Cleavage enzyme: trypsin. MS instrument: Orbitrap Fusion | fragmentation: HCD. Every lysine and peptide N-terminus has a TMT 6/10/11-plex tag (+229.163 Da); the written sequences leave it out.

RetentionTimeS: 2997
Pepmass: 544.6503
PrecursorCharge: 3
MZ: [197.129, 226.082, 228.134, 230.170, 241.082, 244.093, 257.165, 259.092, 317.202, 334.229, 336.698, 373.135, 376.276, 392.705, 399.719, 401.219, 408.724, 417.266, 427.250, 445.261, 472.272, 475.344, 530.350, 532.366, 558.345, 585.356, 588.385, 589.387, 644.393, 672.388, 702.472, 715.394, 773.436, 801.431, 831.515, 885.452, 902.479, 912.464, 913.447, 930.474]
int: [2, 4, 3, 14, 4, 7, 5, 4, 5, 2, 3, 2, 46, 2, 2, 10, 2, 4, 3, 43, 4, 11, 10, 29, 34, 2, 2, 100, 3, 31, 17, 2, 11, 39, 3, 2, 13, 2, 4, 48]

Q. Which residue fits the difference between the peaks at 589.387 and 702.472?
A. Spacing 113.085 -> leucine or isoleucine (L/I), residue mass 113.084.

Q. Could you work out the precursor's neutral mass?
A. 1630.929 Da, i.e. (m/z − 1.00728) × 3.

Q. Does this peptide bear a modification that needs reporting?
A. None.

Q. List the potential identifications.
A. {"SQINEEIGGVK": "99%"}

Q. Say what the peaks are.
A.
| m/z | ion |
|---|---|
| 376.276 | y(1)+ |
| 475.344 | y(2)+ |
| 532.366 | y(3)+ |
| 589.387 | y(4)+ |
| 702.472 | y(5)+ |
| 831.515 | y(6)+ |
| 317.202 | b(1)+ |
| 445.261 | b(2)+ |
| 558.345 | b(3)+ |
| 672.388 | b(4)+ |
| 801.431 | b(5)+ |
| 930.474 | b(6)+ |
| 472.272 | y(7)-NH3++ |
| 427.250 | b(2)-H2O+ |
| 912.464 | b(6)-H2O+ |
| 913.447 | b(6)-NH3+ |
| 417.266 | a(2)+ |
| 530.350 | a(3)+ |
| 644.393 | a(4)+ |
| 773.436 | a(5)+ |
| 902.479 | a(6)+ |
| 226.082 | internal-NE-H2O |
| 228.134 | internal-IN |
| 241.082 | internal-EE-H2O |
| 244.093 | internal-NE |
| 259.092 | internal-EE |
| 373.135 | internal-NEE |
| 230.170 | cleaved tag |

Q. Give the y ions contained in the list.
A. y1, y2, y3, y4, y5 and y6.

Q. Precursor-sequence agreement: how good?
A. The m/z calculates to 544.6505, so the error is -0.3 ppm.

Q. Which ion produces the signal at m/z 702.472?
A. The ion observed at m/z 702.472 is y(5)+. It represents the last 5 residues (IGGVK), charge 1+.